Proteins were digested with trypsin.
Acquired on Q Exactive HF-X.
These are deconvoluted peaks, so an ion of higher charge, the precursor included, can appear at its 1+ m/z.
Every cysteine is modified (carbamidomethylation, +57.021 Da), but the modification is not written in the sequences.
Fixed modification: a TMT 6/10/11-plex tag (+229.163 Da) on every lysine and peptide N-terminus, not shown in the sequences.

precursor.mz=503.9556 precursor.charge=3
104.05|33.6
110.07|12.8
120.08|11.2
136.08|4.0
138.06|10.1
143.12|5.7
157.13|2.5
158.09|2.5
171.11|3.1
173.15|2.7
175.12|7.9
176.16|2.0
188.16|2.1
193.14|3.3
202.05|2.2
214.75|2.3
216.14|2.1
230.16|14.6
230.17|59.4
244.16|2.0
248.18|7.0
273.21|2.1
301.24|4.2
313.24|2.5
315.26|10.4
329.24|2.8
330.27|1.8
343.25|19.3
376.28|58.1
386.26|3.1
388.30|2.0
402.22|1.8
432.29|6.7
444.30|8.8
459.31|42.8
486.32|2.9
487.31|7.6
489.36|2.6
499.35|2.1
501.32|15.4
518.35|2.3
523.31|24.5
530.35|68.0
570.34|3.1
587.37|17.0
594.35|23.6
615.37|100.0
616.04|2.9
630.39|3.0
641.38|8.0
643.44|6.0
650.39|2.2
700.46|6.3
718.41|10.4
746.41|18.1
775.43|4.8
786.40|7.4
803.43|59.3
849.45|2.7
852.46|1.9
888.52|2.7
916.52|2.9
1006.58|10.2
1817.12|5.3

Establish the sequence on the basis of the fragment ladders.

With a charge of 3+, the precursor at m/z 503.9556 amounts to 1508.845 Da as a neutral molecule.

y ions read from the C-terminal end; the starting point is water plus a proton (19.018):
y1 376.28: +357.26 = K(+229.16)
y2 523.31: +147.03 = M(+15.99)
y3 594.35: +71.04 = A
From: last y ion; to: whole peptide (MH+); difference: 915.50 = residues not identified by this step

Series: b; read from: N-terminus; start: a proton (1.007):
b1 343.25: +342.24 = L/I with the terminal +229.16
b2 444.30: +101.05 = T
b3 501.32: +57.02 = G
b4 615.37: +114.05 = N
b5 746.41: +131.04 = M
b6 803.43: +57.02 = G
b7 916.52: +113.09 = L/I
Step from the last b ion to MH+ less water: 575.32 = residues not identified by this step

ITGNMGLAM[Oxidation]K is the matched peptide, and its calculated mass is 1508.846 Da. Note that the steps do not separate L from I.

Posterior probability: 99%
Labelled peaks: 615.37 b4; 530.35 y3-CH4SO; 230.17 cleaved tag; 803.43 b6; 376.28 y1; 459.31 y2-CH4SO; 104.05 immonium M; 523.31 y2; 594.35 y3; 343.25 b1; 746.41 b5; 587.37 a4; 501.32 b3; 315.26 a1; 718.41 a5; 444.30 b2; 786.40 b6-NH3; 700.46 y5-CH4SO; 643.44 y4-CH4SO; 143.12 internal GL-CO; 775.43 a6; 171.11 internal GL; 916.52 b7; 888.52 a7